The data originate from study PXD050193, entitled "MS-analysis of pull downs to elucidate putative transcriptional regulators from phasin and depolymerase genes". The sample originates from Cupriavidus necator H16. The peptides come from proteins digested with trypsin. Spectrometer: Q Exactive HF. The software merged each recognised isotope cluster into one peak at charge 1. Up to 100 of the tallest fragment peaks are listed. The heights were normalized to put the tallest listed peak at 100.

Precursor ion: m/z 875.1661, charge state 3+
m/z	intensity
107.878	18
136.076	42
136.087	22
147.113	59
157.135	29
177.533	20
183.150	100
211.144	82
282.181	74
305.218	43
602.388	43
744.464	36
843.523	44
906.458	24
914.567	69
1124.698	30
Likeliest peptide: LAPLGGVYQAGTLSGNPLAVAAGLATLK
Estimated probability: 90%
Mods: none
Calculated monoisotopic mass: 2622.4745 Da
Precursor mass error: +0.8 ppm
Bond coverage: 7 of 27
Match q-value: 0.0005
From protein: Glutamate-1-semialdehyde 2,1-aminomutase (hemL, Q0KDN9)
Location: 291-318
Taxon: Cupriavidus necator
Order not shown by the fragments: L1-P3, L4-N16, P17-L18, G23-L27
Identified fragments: imm(Y) (136.076), y1 (147.113), a2 (157.135), internal-PL-CO (183.150), internal-PL (211.144), b3 (282.181), y6 (602.388), y8 (744.464), y9 (843.523), y10 (914.567), y12 (1124.698)